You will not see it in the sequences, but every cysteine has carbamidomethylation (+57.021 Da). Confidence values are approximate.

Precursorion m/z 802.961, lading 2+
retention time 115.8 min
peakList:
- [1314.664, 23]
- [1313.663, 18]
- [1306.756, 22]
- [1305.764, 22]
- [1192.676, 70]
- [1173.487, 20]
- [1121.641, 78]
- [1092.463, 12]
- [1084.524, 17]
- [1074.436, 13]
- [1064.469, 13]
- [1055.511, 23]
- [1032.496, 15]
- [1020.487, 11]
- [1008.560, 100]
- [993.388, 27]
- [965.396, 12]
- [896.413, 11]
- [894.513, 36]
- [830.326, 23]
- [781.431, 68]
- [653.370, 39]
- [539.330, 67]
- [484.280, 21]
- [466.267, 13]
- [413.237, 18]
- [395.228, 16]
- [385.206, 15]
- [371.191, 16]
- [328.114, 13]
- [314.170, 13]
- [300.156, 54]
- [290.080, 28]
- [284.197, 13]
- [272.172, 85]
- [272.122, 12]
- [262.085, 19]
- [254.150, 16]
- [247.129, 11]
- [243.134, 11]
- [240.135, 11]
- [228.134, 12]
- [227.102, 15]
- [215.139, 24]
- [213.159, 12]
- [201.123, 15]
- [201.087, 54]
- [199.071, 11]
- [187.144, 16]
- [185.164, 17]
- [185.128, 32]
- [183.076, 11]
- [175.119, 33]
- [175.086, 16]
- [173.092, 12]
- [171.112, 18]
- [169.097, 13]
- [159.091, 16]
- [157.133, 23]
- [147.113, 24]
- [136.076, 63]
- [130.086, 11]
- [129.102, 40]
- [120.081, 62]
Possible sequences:
- EAVLALNIQNPGIPR: 99%
Chemical formula: C71H121N21O21
Theoretical neutral mass: 1603.9046 Da
Matched intensity: 56%
Bonds covered: 11 of 14
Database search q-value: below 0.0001
Protein: Semaphorin-4A (Sema4a, Q62178)
Position in protein: 82-96
Species: Mus musculus
Residues whose order the peaks leave open: E1-A2, P11-I13
Fragment ions:
175.119  y1
272.172  y2
539.330  y5
653.370  y6
781.431  y7
894.513  y8
1008.560  y9
1121.641  y10
1192.676  y11
1305.764  y12
201.087  b2
300.156  b3
413.237  b4
484.280  b5
183.076  b2-H2O
395.228  b4-H2O
466.267  b5-H2O
173.092  a2
157.133  int. LA-CO
171.112  int. AV
185.128  int. LA
185.164  int. VL-CO
213.159  int. VL
228.134  int. LN
284.197  int. AVL
1306.756  y12 isotope

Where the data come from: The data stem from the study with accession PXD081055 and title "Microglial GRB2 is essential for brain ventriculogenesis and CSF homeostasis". Source species: Mus musculus. The proteins had been digested by trypsin. Instrument: Q Exactive Plus (fragmentation by HCD).